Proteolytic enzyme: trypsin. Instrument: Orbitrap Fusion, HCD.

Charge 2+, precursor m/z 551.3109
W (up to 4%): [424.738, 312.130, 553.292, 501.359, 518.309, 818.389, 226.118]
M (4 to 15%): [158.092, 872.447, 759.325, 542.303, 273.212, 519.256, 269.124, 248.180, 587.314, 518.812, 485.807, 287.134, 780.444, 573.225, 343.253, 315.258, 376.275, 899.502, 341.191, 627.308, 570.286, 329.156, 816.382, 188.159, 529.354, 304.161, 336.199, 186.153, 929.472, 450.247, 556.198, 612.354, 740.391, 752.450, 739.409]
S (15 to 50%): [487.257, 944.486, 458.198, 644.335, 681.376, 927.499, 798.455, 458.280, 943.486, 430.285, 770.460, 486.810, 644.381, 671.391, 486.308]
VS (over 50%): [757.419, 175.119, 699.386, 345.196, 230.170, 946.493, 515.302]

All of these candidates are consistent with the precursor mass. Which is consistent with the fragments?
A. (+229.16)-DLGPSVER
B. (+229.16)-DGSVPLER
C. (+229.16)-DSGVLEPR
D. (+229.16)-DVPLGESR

Choice A ((+229.16)-DLGPSVER).

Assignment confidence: high
Peak assignments:
y1: 175.119
y2: 304.161
y5: 587.314
y6: 644.335
y7: 757.419
b1: 345.196
b2: 458.280
b3: 515.302
b4: 612.354
b5: 699.386
b6: 798.455
b7: 927.499
y1-17: 158.092
y2-17: 287.134
y5-17: 570.286
y6-17: 627.308
y7-18: 739.409
y7-17: 740.391
b5-18: 681.376
b6-18: 780.444
a2: 430.285
a5: 671.391
a6: 770.460
a7: 899.502
p-18^2: 542.303
cleaved tag: 230.170